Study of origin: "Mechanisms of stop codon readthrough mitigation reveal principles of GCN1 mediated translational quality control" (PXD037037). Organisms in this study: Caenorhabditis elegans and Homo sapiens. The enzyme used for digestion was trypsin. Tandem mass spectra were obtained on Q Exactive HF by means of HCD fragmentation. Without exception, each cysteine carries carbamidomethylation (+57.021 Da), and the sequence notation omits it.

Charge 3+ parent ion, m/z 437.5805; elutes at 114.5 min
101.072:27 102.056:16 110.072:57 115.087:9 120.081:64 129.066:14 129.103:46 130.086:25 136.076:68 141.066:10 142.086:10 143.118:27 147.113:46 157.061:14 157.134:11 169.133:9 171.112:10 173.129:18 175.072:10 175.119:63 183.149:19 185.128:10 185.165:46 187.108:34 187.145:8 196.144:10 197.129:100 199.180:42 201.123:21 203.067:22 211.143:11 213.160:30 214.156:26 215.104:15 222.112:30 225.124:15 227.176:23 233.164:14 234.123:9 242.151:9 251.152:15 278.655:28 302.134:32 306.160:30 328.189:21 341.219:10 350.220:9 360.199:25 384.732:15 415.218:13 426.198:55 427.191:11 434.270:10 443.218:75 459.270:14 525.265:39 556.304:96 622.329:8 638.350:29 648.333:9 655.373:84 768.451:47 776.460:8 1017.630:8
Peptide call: QLSDVLVLHMR 0.99
Modifications: none | Error: +1.5 ppm | Cleavages seen: 8 of 10 | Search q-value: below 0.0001 | Protein: DNA replication licensing factor mcm-6 (mcm-6, P34647) | Location: 720-730 | Neutral mass: 1309.720 Da
Fragment matches:
101.072 27 a1
102.056 16 n/a
110.072 57 immonium H
115.087 9 n/a
120.081 64 n/a
129.066 14 n/a
129.103 46 n/a
130.086 25 n/a
136.076 68 n/a
141.066 10 n/a
142.086 10 n/a
143.118 27 n/a
147.113 46 n/a
157.061 14 n/a
157.134 11 n/a
169.133 9 n/a
171.112 10 n/a
173.129 18 int LS-CO
175.072 10 int SD-CO
175.119 63 y1
183.149 19 n/a
185.128 10 n/a
185.165 46 int VL-CO
187.108 34 int DV-CO
187.145 8 n/a
196.144 10 n/a
197.129 100 n/a
199.180 42 n/a
201.123 21 int LS
203.067 22 int SD
211.143 11 n/a
213.160 30 int VL
214.156 26 a2
215.104 15 int DV
222.112 30 y3++
225.124 15 b2-NH3
227.176 23 n/a
233.164 14 n/a
234.123 9 n/a
242.151 9 b2
251.152 15 int LH
278.655 28 y4++
302.134 32 int SDV
306.160 30 y2
328.189 21 y5++
341.219 10 n/a
350.220 9 int VLH
360.199 25 n/a
384.732 15 y6++
415.218 13 int LSDV
426.198 55 b4-H2O
427.191 11 n/a
434.270 10 y7++
443.218 75 y3
459.270 14 n/a
525.265 39 b5-H2O
556.304 96 y4
622.329 8 n/a
638.350 29 b6-H2O
648.333 9 n/a
655.373 84 y5
768.451 47 y6
776.460 8 n/a
1017.630 8 n/a